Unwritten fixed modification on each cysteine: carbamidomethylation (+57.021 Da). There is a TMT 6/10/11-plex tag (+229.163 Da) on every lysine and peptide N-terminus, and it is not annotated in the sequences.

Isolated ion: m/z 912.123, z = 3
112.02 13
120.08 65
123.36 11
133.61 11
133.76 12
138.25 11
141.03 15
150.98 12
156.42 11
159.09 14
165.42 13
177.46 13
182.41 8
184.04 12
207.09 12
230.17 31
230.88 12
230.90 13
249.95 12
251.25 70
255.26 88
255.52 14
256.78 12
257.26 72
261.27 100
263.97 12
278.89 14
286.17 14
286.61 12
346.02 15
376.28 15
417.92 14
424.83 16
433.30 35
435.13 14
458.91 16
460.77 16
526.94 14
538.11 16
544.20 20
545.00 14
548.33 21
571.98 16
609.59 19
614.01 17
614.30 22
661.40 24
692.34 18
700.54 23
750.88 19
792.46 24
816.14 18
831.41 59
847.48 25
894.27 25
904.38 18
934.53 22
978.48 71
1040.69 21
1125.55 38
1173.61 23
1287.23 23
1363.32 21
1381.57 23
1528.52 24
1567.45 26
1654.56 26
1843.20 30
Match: NTNGSQFFLCTAETSWLN[Deamidated]GK, very likely
PTMs: deamidation on N18 | Calculated monoisotopic mass: 2733.3474 Da | Intensity explained: 26% | Protein match: Peptidyl-prolyl cis-trans isomerase (MGAL_10B026660, A0A8B6BIH5) | Protein positions: 120-139 | Precursor neutral mass: 2733.347 Da | Order not shown by the fragments: N1-Q6, L9-T14
Ion assignments: 978.48 is b7, 120.08 is immonium F, 831.41 is b6, 1125.55 is b8, 433.30 is y2, 230.17 is cleaved tag, 847.48 is y5, 661.40 is y4, 934.53 is y6, 548.33 is y3, 376.28 is y1, 159.09 is immonium W

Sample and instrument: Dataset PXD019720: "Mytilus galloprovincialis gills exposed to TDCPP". Species: Mytilus galloprovincialis. Experimental condition: run type: fraction series; material: gills; mixed conditions: control, solvent control (acetone) and TDCPP 10 µg/L at 7 and 28 days; extract: high pH reversed-phase peptide fraction; fraction: fraction 6. Proteins were subjected to digestion with trypsin. MS used: LTQ Orbitrap Elite.